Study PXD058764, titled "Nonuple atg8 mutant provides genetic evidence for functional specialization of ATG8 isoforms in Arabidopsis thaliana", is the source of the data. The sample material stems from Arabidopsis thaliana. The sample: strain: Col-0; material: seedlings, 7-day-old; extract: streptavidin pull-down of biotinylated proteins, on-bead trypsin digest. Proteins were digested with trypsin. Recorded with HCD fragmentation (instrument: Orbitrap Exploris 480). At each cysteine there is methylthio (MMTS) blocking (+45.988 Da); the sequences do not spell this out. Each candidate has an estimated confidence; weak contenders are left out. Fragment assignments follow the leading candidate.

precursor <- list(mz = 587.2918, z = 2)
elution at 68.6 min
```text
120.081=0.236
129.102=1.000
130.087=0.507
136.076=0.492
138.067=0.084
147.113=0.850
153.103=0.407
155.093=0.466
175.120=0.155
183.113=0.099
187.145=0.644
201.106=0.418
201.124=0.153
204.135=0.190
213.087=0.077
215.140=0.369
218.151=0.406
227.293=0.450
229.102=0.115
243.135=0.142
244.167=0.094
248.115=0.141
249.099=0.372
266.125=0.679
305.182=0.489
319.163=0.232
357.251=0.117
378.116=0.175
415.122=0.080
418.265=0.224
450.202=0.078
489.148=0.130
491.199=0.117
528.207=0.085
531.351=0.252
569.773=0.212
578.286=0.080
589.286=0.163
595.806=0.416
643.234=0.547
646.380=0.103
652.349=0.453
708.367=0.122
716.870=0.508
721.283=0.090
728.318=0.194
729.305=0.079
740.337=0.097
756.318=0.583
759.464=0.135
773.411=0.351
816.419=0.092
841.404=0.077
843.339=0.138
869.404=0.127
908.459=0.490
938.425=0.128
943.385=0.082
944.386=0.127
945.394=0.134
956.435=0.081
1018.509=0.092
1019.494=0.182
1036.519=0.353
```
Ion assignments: 147.113 [y_1] | 218.151 [y_2] | 305.182 [y_3] | 418.265 [y_4] | 531.351 [y_5] | 646.380 [y_6] | 759.464 [y_7] | 908.459 [y_8] | 1036.519 [y_9] | 266.125 [b_2] | 415.122 [b_3] | 528.207 [b_4] | 643.234 [b_5] | 756.318 [b_6] | 869.404 [b_7] | 956.435 [b_8] | 129.102 [y_1-H2O] | 130.087 [y_1-NH3] | 201.124 [y_2-NH3] | 1018.509 [y_9-H2O] | 1019.494 [y_9-NH3] | 248.115 [b_2-H2O] | 249.099 [b_2-NH3] | 938.425 [b_8-H2O] | 728.318 [a_6] | 841.404 [a_7] | 578.286 [prec-H2O²⁺] | 378.116 [internal CLD] | 491.199 [internal CLDL]
Matches:
1. HQCLDLLSAK [99%]
Modified residues: only the fixed ones
Chemical formula: C49H84N14O15S2
Precursor error: +0.7 ppm
Explained intensity: 52%
Backbone bonds with an ion: 9 of 9
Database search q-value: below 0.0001